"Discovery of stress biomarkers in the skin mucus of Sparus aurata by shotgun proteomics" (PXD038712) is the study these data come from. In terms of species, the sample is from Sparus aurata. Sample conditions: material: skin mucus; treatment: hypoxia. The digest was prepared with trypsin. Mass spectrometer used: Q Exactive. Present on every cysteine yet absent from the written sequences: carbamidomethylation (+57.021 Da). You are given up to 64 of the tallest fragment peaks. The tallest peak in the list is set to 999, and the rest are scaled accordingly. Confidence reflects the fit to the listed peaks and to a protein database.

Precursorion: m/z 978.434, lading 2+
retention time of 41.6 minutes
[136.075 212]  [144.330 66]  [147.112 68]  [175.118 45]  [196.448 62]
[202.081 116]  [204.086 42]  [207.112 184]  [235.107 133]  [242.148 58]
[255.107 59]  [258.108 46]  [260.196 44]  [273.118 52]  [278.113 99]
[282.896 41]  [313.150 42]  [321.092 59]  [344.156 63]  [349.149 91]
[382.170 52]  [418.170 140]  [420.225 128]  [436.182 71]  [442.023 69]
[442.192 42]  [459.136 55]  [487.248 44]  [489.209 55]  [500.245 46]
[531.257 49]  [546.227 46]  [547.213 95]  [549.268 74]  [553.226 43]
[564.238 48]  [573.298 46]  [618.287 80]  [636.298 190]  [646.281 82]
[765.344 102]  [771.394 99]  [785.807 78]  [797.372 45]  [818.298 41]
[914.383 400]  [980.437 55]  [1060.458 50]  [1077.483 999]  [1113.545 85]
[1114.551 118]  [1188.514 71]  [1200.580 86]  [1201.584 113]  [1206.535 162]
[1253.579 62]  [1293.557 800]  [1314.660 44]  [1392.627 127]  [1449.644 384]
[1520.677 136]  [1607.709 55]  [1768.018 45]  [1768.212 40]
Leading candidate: AYNSAGVSEPSQESECIK (99%)
Modified residues: only the fixed ones | Monoisotopic mass: 1954.8578 Da | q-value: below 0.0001 | From protein: Myosin light chain kinase, smooth muscle-like (LOC115571345, A0A671YL83) | Organism: Sparus aurata
Annotation:
[136.075 212](Imm-Y)  [144.330 66](?)  [147.112 68](y1)  [175.118 45](?)  [196.448 62](?)
[202.081 116](int(NS))  [204.086 42](?)  [207.112 184](a2)  [235.107 133](b2)  [242.148 58](?)
[255.107 59](int(NSA-18))  [258.108 46](int(QE))  [260.196 44](y2)  [273.118 52](int(NSA))  [278.113 99](int(YN))
[282.896 41](?)  [313.150 42](int(PSQ))  [321.092 59](?)  [344.156 63](?)  [349.149 91](b3)
[382.170 52](?)  [418.170 140](b4-18)  [420.225 128](y3)  [436.182 71](b4)  [442.023 69](?)
[442.192 42](int(EPSQ))  [459.136 55](?)  [487.248 44](?)  [489.209 55](b5-18)  [500.245 46](?)
[531.257 49](y4-18)  [546.227 46](b6-18)  [547.213 95](b6-17)  [549.268 74](y4)  [553.226 43](?)
[564.238 48](b6)  [573.298 46](?)  [618.287 80](y5-18)  [636.298 190](y5)  [646.281 82](b7-17)
[765.344 102](y6)  [771.394 99](?)  [785.807 78](?)  [797.372 45](?)  [818.298 41](?)
[914.383 400](?)  [980.437 55](y8)  [1060.458 50](y9-17)  [1077.483 999](y9)  [1113.545 85](?)
[1114.551 118](?)  [1188.514 71](y10-18)  [1200.580 86](?)  [1201.584 113](?)  [1206.535 162](y10)
[1253.579 62](?)  [1293.557 800](y11)  [1314.660 44](?)  [1392.627 127](y12)  [1449.644 384](y13)
[1520.677 136](y14)  [1607.709 55](y15)  [1768.018 45](?)  [1768.212 40](?)